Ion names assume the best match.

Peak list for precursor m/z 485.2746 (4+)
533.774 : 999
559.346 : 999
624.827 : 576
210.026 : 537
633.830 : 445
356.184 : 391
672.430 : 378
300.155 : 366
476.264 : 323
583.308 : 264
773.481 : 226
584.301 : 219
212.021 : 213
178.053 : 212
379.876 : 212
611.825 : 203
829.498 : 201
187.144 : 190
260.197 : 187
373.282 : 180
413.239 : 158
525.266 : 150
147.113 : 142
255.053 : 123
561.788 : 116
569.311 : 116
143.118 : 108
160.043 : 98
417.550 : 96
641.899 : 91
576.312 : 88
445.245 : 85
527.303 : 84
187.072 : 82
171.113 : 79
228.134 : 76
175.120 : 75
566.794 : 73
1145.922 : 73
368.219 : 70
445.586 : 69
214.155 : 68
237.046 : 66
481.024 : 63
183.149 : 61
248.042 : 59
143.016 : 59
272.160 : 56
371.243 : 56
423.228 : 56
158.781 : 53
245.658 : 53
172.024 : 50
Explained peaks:
mz,ion
147.11,y1 +K
260.20,y2 +L
373.28,y3 +L
187.14,y3 2+
559.35,y5 +GE
672.43,y6 +I
773.48,y7 +T
476.26,b9 2+
533.77,b10 2+ +D
356.18,b10 3+
583.31,b11 2+ +V
633.83,b12 2+ +T
525.27,b10-NH3 2+
624.83,b12-H2O 2+
481.02,precursor-NH3 4+
143.12,internal IG-CO
171.11,internal IG
187.07,internal GE
272.16,internal TIG
300.16,internal IGE
413.24,internal IGEL
Match: DSRRPKPGGDVTIGELLK, 99%
Elemental formula: C83H144N26O27
Calculated mass: 1937.0694 Da
Precursor error: -0.1 ppm
Bonds covered: 8 of 17
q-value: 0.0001

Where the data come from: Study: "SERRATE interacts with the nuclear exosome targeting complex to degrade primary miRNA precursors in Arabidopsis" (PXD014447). Source organism: Arabidopsis thaliana. Co-immunoprecipitation with tagged NEXT complex subunits (ZCCHC8A, ZCCHC8B, RBM7) and SERRATE from Arabidopsis flowers was used to identify interaction partners, compared with control IPs in wild-type Col-0. The study tests whether SERRATE recruits the nuclear exosome targeting complex to degrade primary miRNA precursors. Peptides were generated by digestion with trypsin. The experiment used Q Exactive as its mass spectrometer.